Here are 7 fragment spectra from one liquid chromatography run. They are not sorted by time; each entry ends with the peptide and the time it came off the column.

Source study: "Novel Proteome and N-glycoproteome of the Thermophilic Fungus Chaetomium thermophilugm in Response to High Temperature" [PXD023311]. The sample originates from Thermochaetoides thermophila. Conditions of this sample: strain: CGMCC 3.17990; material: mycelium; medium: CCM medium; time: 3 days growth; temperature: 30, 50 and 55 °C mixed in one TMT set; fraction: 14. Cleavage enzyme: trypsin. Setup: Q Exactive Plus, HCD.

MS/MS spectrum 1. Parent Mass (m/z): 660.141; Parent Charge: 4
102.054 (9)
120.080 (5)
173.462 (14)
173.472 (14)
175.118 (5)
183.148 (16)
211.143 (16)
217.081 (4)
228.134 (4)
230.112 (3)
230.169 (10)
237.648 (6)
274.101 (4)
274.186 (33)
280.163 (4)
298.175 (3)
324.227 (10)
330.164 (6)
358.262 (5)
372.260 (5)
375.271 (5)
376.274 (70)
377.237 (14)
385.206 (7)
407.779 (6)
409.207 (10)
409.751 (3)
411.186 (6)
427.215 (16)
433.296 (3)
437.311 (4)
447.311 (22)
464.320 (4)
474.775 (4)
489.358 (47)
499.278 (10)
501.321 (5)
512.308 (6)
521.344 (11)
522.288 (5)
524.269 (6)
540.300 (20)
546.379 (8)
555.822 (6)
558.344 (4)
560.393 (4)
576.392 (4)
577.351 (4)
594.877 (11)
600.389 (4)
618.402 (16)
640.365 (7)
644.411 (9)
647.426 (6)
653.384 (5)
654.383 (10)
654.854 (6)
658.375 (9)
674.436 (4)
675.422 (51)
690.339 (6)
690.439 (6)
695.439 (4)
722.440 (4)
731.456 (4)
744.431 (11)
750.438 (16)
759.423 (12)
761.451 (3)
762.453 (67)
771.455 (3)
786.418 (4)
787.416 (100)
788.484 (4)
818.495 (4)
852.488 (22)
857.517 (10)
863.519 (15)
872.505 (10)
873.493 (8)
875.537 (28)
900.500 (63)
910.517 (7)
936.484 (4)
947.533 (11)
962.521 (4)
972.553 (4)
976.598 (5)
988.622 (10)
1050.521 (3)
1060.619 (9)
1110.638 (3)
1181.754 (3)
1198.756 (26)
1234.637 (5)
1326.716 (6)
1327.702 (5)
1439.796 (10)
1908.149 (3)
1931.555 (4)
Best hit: [+229.1629]-FPPSELPLSELPLLLSGELK[+229.1629]
Confidence: very strong
Peaks accounted for:
imm. E 102.054
imm. F 120.080
int LP-28 183.148
int LP 211.143
int SE 217.081
whole tag 230.169
int SGE 274.101
int PLS-18 280.163
int PLS 298.175
int LPL 324.227
int SEL 330.164
y1-18 358.262
y1 376.274
b1 377.237
int PPSE 411.186
int PSEL 427.215
int LPLL 437.311
y2 489.358
int PPSEL 524.269
int PLSEL 540.300
y3-18 600.389
y3 618.402
b4-18 640.365
b4 658.375
y4 675.422
a5 759.423
y5 762.453
b5 787.416
a6 872.505
y6 875.537
b6 900.500
y7 988.622
b8 1110.638
y9 1198.756
b10 1326.716
b11 1439.796
tR = 38.2 min

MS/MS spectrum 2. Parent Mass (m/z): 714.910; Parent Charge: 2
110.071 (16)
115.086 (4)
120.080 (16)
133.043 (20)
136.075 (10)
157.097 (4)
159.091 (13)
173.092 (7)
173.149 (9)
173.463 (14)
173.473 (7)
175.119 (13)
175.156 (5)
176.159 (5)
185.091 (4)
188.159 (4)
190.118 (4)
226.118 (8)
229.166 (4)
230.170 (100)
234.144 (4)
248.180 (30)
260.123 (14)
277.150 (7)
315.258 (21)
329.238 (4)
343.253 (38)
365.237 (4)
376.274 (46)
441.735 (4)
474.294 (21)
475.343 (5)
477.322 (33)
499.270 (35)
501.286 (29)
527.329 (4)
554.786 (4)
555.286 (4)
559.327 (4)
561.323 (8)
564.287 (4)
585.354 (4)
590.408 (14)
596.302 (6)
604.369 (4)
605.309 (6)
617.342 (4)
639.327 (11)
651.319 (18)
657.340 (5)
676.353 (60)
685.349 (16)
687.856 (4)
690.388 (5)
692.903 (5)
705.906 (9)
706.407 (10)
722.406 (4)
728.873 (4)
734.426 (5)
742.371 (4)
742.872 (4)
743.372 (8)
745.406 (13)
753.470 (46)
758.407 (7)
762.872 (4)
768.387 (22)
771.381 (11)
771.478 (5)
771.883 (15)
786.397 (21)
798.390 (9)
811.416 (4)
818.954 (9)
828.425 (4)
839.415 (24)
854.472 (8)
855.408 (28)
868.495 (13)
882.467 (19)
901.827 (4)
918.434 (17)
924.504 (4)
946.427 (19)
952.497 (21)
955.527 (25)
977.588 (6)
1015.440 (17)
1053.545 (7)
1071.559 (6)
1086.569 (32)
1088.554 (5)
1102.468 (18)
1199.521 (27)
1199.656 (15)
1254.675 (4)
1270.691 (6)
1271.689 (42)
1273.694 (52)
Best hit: [+229.1629]-LMSDYITK[+229.1629]
Confidence: very strong
Peaks accounted for:
imm. Y 136.075
whole tag 230.170
a1 315.258
b1 343.253
y1 376.274
b2 474.294
y2 477.322
b3 561.323
y3 590.408
b4 676.353
p-18^2 705.906
p-18^2 13C 706.407
y4 753.470
a5 811.416
b5 839.415
y5 868.495
a6 924.504
b6 952.497
y6 955.527
b7 1053.545
y7 1086.569
tR = 24.8 min

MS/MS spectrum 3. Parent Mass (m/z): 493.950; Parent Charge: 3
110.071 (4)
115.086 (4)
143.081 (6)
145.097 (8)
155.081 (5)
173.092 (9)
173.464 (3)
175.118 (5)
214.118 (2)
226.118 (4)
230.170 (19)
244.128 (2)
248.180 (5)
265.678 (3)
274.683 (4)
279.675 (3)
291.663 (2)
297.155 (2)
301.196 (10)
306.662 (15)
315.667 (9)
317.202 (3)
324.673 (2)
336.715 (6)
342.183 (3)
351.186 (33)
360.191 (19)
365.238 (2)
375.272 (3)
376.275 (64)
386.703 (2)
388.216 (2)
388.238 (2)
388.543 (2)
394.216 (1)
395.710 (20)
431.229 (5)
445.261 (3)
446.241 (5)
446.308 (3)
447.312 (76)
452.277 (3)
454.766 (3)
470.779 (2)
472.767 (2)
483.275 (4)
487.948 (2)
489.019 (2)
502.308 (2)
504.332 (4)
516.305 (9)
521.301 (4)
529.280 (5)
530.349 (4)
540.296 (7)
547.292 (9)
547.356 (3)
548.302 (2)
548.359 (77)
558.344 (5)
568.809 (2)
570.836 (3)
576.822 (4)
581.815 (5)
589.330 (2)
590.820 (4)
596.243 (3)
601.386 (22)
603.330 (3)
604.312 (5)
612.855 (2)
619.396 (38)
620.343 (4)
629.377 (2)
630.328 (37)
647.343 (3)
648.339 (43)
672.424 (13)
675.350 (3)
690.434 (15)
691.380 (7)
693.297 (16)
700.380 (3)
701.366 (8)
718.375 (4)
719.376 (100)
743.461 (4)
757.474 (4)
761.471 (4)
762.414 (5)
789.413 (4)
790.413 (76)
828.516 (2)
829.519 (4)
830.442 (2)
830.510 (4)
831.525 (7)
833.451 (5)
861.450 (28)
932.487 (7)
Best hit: [+229.1629]-SETTAAAATAK[+229.1629]
Confidence: very strong
Peaks accounted for:
int AA-28 115.086
int AA 143.081
int TA-28 145.097
int TA-18 155.081
int TA 173.092
int AAA 214.118
int TAA-18 226.118
whole tag 230.170
int TAA 244.128
y3-18^2 265.678
y3^2 274.683
y4-18^2 301.196
b1 317.202
y5-18^2 336.715
y1 376.275
b2 446.241
y2 447.312
p-18^3 487.948
b3-18 529.280
y3-18 530.349
b3 547.292
y3 548.359
y4-18 601.386
y4 619.396
a4 620.343
b4-18 630.328
b4 648.339
y5-18 672.424
y5 690.434
a5 691.380
b5-18 701.366
b5 719.376
y6-18 743.461
y6 761.471
a6 762.414
b6 790.413
a7 833.451
b7 861.450
b8 932.487
tR = 10.5 min

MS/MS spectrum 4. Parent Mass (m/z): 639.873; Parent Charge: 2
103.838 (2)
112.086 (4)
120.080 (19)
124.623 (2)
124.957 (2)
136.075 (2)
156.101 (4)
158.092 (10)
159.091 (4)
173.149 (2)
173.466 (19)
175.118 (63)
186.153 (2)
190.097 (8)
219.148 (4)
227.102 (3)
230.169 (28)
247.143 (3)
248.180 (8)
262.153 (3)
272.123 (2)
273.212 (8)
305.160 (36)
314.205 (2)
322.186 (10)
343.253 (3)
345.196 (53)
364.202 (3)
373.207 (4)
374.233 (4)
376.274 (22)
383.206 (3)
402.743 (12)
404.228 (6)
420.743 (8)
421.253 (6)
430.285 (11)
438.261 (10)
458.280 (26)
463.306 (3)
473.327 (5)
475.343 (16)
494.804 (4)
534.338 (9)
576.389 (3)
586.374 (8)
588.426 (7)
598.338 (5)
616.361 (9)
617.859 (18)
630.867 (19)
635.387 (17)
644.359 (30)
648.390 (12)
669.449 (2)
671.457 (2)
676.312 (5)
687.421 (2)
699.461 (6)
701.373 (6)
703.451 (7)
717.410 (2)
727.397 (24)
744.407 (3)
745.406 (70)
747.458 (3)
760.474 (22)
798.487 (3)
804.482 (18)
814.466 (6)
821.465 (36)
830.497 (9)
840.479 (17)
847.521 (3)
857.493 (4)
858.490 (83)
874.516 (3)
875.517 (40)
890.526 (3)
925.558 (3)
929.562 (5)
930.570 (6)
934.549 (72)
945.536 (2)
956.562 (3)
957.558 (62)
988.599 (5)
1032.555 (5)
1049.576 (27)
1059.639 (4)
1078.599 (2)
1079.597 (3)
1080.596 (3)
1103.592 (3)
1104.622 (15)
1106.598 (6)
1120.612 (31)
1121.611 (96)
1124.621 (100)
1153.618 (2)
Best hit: [+229.1629]-DLWTLVFR
Confidence: very strong
Peaks accounted for:
imm. R-17 112.086
imm. F 120.080
y1-17 158.092
imm. W 159.091
y1 175.118
int VF-28 219.148
whole tag 230.169
int VF 247.143
y2-17 305.160
int TLV 314.205
y2 322.186
b1 345.196
y3-17 404.228
y3 421.253
a2 430.285
b2 458.280
y4 534.338
a3 616.361
p-18^2 630.867
y5 635.387
b3 644.359
a4 717.410
b4-18 727.397
b4 745.406
y6 821.465
a5 830.497
b5-18 840.479
b5 858.490
a6 929.562
a6 13C 930.570
y7 934.549
b6 957.558
b7 1104.622
tR = 35.3 min

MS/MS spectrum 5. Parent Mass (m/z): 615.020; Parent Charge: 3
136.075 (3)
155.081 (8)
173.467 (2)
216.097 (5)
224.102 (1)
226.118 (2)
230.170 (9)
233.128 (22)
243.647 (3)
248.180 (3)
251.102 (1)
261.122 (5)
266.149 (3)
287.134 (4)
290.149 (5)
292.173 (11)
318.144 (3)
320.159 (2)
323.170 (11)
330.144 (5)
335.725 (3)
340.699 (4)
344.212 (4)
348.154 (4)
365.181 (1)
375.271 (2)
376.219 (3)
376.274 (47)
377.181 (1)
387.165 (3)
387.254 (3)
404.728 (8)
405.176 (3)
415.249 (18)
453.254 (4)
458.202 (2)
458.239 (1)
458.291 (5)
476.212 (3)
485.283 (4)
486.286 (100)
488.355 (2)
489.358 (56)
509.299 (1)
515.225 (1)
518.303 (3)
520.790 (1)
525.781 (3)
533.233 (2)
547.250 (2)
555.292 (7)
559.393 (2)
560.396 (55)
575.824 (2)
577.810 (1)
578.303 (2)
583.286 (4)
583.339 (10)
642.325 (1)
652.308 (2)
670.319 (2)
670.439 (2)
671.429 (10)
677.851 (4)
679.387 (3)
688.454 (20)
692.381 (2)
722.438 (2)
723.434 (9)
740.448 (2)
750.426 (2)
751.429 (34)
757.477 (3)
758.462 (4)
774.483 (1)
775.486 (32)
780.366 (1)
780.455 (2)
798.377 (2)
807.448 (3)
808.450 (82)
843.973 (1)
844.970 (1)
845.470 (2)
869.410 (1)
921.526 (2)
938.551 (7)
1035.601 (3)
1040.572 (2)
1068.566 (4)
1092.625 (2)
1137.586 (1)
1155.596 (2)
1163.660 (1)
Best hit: [+229.1629]-NAAPPAGPYSQAIK[+229.1629]
Confidence: very strong
Peaks accounted for:
imm. Y 136.075
int GP 155.081
int SQ 216.097
int PAG 226.118
whole tag 230.170
int PY-28 233.128
int YS 251.102
int PY 261.122
int APP 266.149
int SQA 287.134
int GPY 318.144
int PPAG 323.170
int PYS-18 330.144
b1 344.212
int PYS 348.154
y1 376.274
a2 387.254
int GPYS 405.176
b2 415.249
a3 458.291
int PYSQ 476.212
b3 486.286
y2 489.358
y7-18^2 509.299
y7^2 518.303
int PYSQA 547.250
y3 560.396
int PPAGPY 583.286
b4 583.339
y4-18 670.439
y4-17 671.429
y11^2 679.387
y4 688.454
a6 723.434
y13^2 750.426
b6 751.429
y5-18 757.477
y5-17 758.462
y5 775.486
a7 780.455
b7 808.450
y6-17 921.526
y6 938.551
y7 1035.601
a9 1040.572
b9 1068.566
y8 1092.625
b10-18 1137.586
b10 1155.596
y9 1163.660
tR = 17.5 min

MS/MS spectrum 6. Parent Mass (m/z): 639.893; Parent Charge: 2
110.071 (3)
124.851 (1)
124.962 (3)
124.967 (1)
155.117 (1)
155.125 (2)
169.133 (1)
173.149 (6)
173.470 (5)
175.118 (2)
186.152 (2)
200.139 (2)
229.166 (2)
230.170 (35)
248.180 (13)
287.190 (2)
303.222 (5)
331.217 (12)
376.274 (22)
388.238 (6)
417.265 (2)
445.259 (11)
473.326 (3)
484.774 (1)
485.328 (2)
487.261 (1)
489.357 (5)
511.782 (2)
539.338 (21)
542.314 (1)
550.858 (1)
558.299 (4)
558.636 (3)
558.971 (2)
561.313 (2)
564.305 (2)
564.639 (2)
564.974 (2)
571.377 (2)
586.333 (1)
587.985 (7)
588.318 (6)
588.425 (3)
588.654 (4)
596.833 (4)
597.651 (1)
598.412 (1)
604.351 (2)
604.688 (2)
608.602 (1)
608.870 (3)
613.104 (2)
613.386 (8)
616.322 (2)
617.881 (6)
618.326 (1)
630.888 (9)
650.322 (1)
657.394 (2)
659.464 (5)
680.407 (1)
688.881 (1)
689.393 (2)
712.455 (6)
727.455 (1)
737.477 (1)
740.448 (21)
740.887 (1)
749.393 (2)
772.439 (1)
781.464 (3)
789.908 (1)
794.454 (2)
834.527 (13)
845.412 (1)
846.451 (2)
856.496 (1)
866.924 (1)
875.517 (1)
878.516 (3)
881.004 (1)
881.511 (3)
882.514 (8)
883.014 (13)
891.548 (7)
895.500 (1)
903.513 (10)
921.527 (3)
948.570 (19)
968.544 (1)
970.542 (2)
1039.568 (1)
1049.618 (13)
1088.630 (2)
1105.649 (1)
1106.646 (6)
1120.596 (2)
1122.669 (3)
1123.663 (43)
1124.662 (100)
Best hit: [+229.1629]-TGGPVVYK[+229.1629]
Confidence: very strong
Peaks accounted for:
whole tag 230.170
a1 303.222
b1 331.217
y1 376.274
b2 388.238
a3 417.265
b3 445.259
y2 539.338
b4 542.314
p-18^2 630.888
a6 712.455
y4 737.477
b6 740.448
y5 834.527
a7 875.517
y6 891.548
b7 903.513
y7 948.570
tR = 15.7 min

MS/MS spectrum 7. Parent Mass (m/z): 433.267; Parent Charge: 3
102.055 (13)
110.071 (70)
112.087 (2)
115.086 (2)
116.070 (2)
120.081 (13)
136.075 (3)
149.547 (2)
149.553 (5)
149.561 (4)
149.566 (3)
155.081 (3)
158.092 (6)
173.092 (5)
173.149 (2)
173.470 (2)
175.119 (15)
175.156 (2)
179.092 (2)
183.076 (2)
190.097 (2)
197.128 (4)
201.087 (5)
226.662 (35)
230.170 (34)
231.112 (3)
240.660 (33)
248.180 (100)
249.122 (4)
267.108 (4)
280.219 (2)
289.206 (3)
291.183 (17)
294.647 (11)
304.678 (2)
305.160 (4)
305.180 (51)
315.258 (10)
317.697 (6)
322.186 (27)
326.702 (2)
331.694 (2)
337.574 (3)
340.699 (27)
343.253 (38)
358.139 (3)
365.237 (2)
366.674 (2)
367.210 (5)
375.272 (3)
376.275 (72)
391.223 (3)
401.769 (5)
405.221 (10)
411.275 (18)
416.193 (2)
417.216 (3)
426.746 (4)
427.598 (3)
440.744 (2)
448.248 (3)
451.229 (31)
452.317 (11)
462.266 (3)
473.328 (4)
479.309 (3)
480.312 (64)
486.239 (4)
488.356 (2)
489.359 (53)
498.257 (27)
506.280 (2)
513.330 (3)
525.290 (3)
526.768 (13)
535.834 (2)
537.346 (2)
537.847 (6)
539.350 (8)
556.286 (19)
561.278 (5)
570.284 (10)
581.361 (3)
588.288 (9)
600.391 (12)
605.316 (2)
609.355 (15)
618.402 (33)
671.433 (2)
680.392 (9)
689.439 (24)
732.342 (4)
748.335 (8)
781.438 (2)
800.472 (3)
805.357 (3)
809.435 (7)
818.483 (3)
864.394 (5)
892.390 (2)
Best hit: [+229.1629]-LHEAELK[+229.1629]
Confidence: very strong
Peaks accounted for:
imm. E 102.055
imm. H 110.071
int EA-28 173.092
int EA-18 183.076
int EA 201.087
whole tag 230.170
b2^2 240.660
int HE 267.108
b3^2 305.180
a1 315.258
b4-18^2 331.694
b4^2 340.699
b1 343.253
y1 376.275
b5^2 405.221
a2 452.317
b2 480.312
y2 489.359
a3 581.361
y3-18 600.391
b3 609.355
y3 618.402
y4-18 671.433
b4 680.392
y4 689.439
a5 781.438
y5-18 800.472
b5 809.435
y5 818.483
tR = 13.4 min